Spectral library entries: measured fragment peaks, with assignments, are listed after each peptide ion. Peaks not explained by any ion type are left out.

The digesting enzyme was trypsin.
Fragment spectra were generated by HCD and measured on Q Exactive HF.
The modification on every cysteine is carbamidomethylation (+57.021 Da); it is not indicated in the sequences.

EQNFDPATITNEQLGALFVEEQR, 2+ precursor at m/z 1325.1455
1633.819 / 100% "y14"
1048.541 / 71% "y9"
354.140 / 58% "b3-H2O"
2016.054 / 53% "y18"
807.399 / 51% "y6"
561.262 / 43% "y4"
1161.634 / 34% "y10"
1848.953 / 33% "y16 13C"
303.177 / 33% "y2"
1533.781 / 32% "y13 13C"
660.332 / 32% "y5"
1532.777 / 31% "y13"
920.481 / 31% "y7"
1746.910 / 31% "y15"
1289.691 / 25% "y11"
1418.717 / 25% "y12"
1847.961 / 24% "y16"
240.098 / 23% "b2-H2O"
252.134 / 23% "internal PAT-H2O"
432.222 / 22% "y3"
991.528 / 20% "y8"
616.236 / 19% "b5-H2O"
501.212 / 19% "b4-H2O"
258.109 / 18% "b2"
377.147 / 16% "internal NFD"
262.119 / 16% "internal NF"
175.118 / 15% "y1"
270.145 / 14% "internal PAT"
2131.032 / 12% "y19"
372.152 / 11% "b3"
903.390 / 10% "b8"
998.463 / 10% "b9-H2O"
1999.010 / 9% "y18-NH3"
234.124 / 9% "internal NF-CO"
129.065 / 9% "internal GA"
634.247 / 8% "b5"
1000.015 / 8% "y18-NH3 2+"
885.377 / 7% "b8-H2O"
1272.648 / 7% "y11-NH3"
169.097 / 7% "internal PA"
1616.793 / 7% "y14-NH3"
519.225 / 6% "b4"
802.342 / 6% "b7"
1615.827 / 6% "y14-H2O"
1016.476 / 6% "b9"
784.328 / 5% "b7-H2O"
383.231 / 5% "internal PATI"
Estimated confidence: confident

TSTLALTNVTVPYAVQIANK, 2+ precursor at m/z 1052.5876
1003.556 / 100% "y9"
1203.676 / 37% "y11"
573.337 / 24% "y5"
1518.826 / 23% "y14 13C"
1517.833 / 19% "y14"
272.125 / 19% "b3-H2O"
1102.630 / 18% "y10"
1416.787 / 17% "y13"
456.247 / 15% "b5-H2O"
332.194 / 14% "y3"
1302.743 / 12% "y12"
286.176 / 12% "internal TLA"
986.538 / 12% "y9-NH3"
445.280 / 12% "y4"
385.210 / 11% "b4-H2O"
431.231 / 11% "internal VPYA"
901.495 / 10% "b9"
215.139 / 10% "internal TL"
670.374 / 10% "b7-H2O"
332.160 / 10% "internal PYA"
556.305 / 9% "y5-NH3"
474.254 / 9% "b5"
587.340 / 9% "b6"
261.156 / 8% "y2"
428.252 / 7% "y4-NH3"
373.208 / 7% "internal STLA"
290.136 / 6% "b3"
268.165 / 5% "internal TLA-H2O"
569.330 / 5% "b6-H2O"
399.260 / 5% "internal TLAL"
129.102 / 4% "y1-H2O"
197.128 / 4% "internal VP"
185.129 / 4% "internal LA"
216.097 / 4% "internal TN"
Estimated confidence: confident

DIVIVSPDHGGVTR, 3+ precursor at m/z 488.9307
201.123 / 100% "a2"
185.165 / 47% "internal IV-CO"
463.227 / 44% "y9 2+"
626.337 / 41% "y6"
229.118 / 40% "b2"
419.711 / 36% "y8 2+"
213.159 / 31% "internal IV"
313.673 / 31% "y6 2+"
838.415 / 29% "y8"
925.454 / 26% "y9"
175.119 / 19% "y1"
1024.516 / 12% "y10"
129.102 / 12% "internal GV-CO"
328.186 / 11% "b3"
310.175 / 10% "b3-H2O"
410.705 / 9% "y8-H2O 2+"
522.331 / 7% "b5-H2O"
157.097 / 7% "internal GV"
371.183 / 7% "y7 2+"
187.107 / 6% "internal VS"
512.760 / 5% "y10 2+"
503.762 / 5% "y10-H2O 2+"
454.225 / 5% "y9-H2O 2+"
185.092 / 5% "internal SP"
432.255 / 4% "y4"
Estimated confidence: confident

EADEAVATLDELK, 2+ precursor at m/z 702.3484
789.435 / 100% "y7"
888.502 / 77% "y8"
959.541 / 49% "y9"
316.115 / 49% "b3"
245.076 / 46% "internal DE"
718.403 / 43% "y6"
298.103 / 40% "b3-H2O"
173.092 / 23% "a2"
427.147 / 21% "b4-H2O"
504.267 / 19% "y4"
201.087 / 18% "b2"
183.076 / 18% "b2-H2O"
498.186 / 17% "b5-H2O"
260.196 / 17% "y2"
389.237 / 16% "y3"
147.113 / 14% "y1"
1088.576 / 13% "y10"
1203.593 / 12% "y11"
771.431 / 12% "y7-H2O"
129.102 / 11% "y1-H2O"
617.347 / 11% "y5"
229.120 / 7% "internal LD"
Estimated confidence: confident

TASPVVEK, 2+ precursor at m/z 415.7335
145.097 / 100% "a2"
173.092 / 56% "b2"
658.377 / 48% "y6"
571.345 / 41% "y5"
147.113 / 40% "y1"
375.224 / 33% "y3"
129.103 / 25% "y1-H2O"
284.160 / 22% "internal SPV"
130.086 / 18% "y1-NH3"
286.176 / 18% "y5 2+"
197.128 / 16% "internal PV"
383.229 / 15% "internal SPVV"
729.409 / 14% "y7"
276.155 / 13% "y2"
258.144 / 13% "y2-H2O"
157.097 / 11% "internal SP-CO"
425.242 / 10% "internal PVVE"
474.295 / 9% "y4"
169.133 / 9% "internal PV-CO"
201.123 / 9% "internal VE-CO"
185.091 / 9% "internal SP"
266.150 / 7% "internal SPV-H2O"
296.197 / 7% "internal PVV"
320.687 / 7% "y6-H2O 2+"
260.123 / 7% "b3"
229.118 / 5% "internal VE"
640.370 / 5% "y6-H2O"
155.081 / 5% "b2-H2O"
159.076 / 5% "internal AS"
167.081 / 4% "internal SP-H2O"
356.202 / 4% "y7-H2O 2+"
Estimated confidence: confident

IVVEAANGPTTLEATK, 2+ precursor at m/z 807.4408
213.160 / 100% "b2"
185.164 / 66% "a2"
917.496 / 62% "y9"
1102.578 / 52% "y11"
1031.540 / 44% "y10"
229.118 / 36% "internal VE"
1173.612 / 35% "y12"
1401.722 / 28% "y14"
860.472 / 27% "y8"
1302.656 / 27% "y13"
300.155 / 21% "internal VEA"
312.227 / 18% "b3"
319.199 / 12% "y3"
1014.520 / 12% "y10-NH3"
399.227 / 11% "internal VVEA"
Estimated confidence: confident